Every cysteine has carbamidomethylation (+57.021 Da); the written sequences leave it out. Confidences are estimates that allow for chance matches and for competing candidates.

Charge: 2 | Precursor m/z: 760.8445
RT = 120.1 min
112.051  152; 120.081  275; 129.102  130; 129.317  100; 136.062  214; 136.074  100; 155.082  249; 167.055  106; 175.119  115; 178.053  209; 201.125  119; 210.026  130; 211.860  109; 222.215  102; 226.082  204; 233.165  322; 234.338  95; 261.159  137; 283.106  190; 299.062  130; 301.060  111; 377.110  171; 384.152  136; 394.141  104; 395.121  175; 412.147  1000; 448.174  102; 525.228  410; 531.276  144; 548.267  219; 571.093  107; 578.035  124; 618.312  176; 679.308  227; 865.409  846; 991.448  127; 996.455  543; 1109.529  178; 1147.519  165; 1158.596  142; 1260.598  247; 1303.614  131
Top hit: (-17.03)-QNGELMSVMSQGEK
How sure: highly likely
Modifications: cyclisation to pyroglutamate on the N-terminus
Monoisotopic mass: 1519.6647 Da
Precursor error: +6.4 ppm
Cleavages seen: 7 of 13
Stretches of unproven order: Q1-N2, S7-V8, S10-K14
Annotation:
b4 412.147
y8 865.409
y9 996.455
b5 525.228
y6 679.308
y5 548.267
b2 226.082
b3 283.106
y10 1109.529
b4-NH3 395.121
a4 384.152
y1-H2O 129.102

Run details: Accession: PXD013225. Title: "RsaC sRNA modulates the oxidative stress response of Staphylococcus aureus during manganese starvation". The sample material stems from Staphylococcus aureus. The sample: material: cytoplasmic proteins; method: label-free nanoLC-MS/MS. Digestion was done with trypsin.